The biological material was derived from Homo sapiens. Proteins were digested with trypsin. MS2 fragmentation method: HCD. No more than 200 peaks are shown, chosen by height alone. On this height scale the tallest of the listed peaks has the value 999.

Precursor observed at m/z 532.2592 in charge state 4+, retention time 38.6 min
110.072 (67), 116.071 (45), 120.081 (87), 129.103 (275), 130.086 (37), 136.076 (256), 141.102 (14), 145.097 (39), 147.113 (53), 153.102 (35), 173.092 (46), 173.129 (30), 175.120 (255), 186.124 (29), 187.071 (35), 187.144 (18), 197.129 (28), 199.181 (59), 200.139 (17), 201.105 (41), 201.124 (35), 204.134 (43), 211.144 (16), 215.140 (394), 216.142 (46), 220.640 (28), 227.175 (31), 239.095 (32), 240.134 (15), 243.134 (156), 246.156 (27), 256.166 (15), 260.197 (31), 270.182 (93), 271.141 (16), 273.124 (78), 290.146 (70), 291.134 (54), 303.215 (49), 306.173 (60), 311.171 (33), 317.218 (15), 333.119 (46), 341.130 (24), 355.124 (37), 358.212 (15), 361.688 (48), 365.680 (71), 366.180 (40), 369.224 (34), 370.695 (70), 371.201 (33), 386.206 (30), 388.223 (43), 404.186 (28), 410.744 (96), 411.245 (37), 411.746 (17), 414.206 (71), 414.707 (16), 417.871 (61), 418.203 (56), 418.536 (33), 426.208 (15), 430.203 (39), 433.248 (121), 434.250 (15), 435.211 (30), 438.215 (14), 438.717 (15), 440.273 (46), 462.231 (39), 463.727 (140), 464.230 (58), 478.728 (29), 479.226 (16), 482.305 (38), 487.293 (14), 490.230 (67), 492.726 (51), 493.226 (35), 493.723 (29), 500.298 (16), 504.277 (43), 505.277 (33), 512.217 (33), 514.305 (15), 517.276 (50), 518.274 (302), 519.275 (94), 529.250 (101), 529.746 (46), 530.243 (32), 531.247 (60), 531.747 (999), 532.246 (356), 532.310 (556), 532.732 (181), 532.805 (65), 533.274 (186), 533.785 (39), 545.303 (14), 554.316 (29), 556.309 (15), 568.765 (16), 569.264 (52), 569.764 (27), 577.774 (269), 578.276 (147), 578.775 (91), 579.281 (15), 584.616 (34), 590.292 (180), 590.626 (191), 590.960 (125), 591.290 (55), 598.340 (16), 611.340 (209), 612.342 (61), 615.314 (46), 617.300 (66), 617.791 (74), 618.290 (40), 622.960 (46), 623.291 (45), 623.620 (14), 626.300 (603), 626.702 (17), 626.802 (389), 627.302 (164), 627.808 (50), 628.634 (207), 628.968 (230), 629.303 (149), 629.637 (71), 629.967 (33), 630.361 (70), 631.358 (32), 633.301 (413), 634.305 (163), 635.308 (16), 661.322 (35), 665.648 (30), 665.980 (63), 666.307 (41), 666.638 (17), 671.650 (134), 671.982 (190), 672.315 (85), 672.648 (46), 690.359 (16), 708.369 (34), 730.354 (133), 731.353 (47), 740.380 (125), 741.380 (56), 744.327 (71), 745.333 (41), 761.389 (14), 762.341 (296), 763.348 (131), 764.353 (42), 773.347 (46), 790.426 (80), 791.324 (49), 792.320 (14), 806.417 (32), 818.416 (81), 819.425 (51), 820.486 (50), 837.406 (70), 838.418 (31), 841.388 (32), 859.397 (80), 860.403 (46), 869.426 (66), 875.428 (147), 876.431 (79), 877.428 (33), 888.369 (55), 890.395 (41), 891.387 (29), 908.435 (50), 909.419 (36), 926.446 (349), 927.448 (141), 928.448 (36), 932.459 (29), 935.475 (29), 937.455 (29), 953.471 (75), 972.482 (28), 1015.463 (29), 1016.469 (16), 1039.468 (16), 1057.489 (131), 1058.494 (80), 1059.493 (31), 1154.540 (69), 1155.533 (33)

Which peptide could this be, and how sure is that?
LEDFRVDPPMGEEGNHKR
Certainty: near certain, 99%
Could also be: none close

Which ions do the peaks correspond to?
626.300 y11++; 215.140 a2; 626.802 y11++ 13C; 926.446 y8; 518.274 int. DFRV; 577.774 y10++; 175.120 y1; 628.968 y16+++ 13C; 611.340 y5; 628.634 y16+++; 590.626 y15+++ 13C; 671.982 y17+++ 13C; 590.292 y15+++; 627.302 y11++ 13C2; 243.134 b2; 629.303 y16+++ 13C2; 578.276 y10++ 13C; 875.428 b7; 927.448 y8 13C; 463.727 y8++; 671.650 y17+++; 1057.489 y9; 740.380 y6; 590.960 y15+++ 13C2; 529.250 y9++; 519.275 int. DFRV 13C; 578.775 y10++ 13C2; 120.081 F immonium; 672.315 y17+++ 13C2; 1058.494 y9 13C; 876.431 b7 13C; 617.791 y11-NH3++; 629.637 y16+++ 13C3; 370.695 y6++; 1154.540 y10; 110.072 H immonium; 869.426 y7; 617.300 y11-H2O++; 612.342 y5 13C; 417.871 y11+++; 306.173 y5++; 464.230 y8++ 13C; 418.203 y11+++ 13C; 741.380 y6 13C; 591.290 y15+++ 13C3; 569.264 y10-NH3++; 627.808 y11++ 13C3; 908.435 y8-H2O; 303.215 y2; 361.688 y6-H2O++; 216.142 a2 13C; 672.648 y17+++ 13C3; 440.273 y3; 618.290 y11-NH3++ 13C; 928.448 y8 13C2; 909.419 y8-NH3; 187.071 int. GE; 418.536 y11+++ 13C2; 512.217 int. PPMGE; 877.428 b7 13C2; 1059.493 y9 13C2; 435.211 y7++; 554.316 y4; 220.640 y3++; 972.482 b8; 569.764 y10-NH3++ 13C; 568.765 y10-H2O++; 1039.468 y9-H2O; 426.208 y7-H2O++; 438.717 b7++ 13C; 579.281 y10++ 13C3; 438.215 b7++

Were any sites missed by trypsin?
Missed cleavage count: 2; located after R5 and K17.